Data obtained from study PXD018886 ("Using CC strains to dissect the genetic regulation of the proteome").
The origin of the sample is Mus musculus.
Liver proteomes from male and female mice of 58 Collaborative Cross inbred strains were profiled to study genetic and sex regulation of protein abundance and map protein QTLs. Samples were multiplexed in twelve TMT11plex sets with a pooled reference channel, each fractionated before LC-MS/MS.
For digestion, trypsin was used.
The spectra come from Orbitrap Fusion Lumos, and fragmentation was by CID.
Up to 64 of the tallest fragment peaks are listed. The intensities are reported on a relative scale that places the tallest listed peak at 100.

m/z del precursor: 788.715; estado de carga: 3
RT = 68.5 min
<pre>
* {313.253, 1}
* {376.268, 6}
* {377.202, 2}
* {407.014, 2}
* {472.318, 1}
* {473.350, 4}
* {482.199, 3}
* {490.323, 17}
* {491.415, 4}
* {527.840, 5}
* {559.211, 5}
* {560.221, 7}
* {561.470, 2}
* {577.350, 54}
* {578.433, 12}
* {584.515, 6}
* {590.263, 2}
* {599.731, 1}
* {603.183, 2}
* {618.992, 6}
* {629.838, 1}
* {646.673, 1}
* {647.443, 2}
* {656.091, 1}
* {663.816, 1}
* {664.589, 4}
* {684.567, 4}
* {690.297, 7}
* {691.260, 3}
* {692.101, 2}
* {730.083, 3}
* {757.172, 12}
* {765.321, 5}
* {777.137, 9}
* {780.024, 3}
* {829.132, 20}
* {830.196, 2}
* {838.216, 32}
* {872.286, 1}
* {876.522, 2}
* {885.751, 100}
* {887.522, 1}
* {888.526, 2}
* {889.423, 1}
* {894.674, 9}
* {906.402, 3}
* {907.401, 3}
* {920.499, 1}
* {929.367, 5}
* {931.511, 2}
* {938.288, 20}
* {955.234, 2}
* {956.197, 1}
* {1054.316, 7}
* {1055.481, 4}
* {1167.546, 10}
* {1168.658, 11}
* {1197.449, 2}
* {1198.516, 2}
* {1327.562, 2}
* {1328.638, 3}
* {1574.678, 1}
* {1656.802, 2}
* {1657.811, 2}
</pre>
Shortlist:
- [TMT6plex]-GTEDYC[Carbamidomethyl]VIC[Carbamidomethyl]MDTISNK[TMT6plex], 0.90
Explained intensity: 20%; From protein: E3 ubiquitin-protein ligase DTX3L (Dtx3l, Q3UIR3); Position in protein: 564-579; Species: Mus musculus; Order taken from the database: G1-I8, M10-I13
Ion assignments:
- 577.35: y3
- 490.32: y2
- 1167.55: b8
- 376.27: y1
- 590.26: y8-H2O^2
- 1327.56: b9
- 888.53: y6-H2O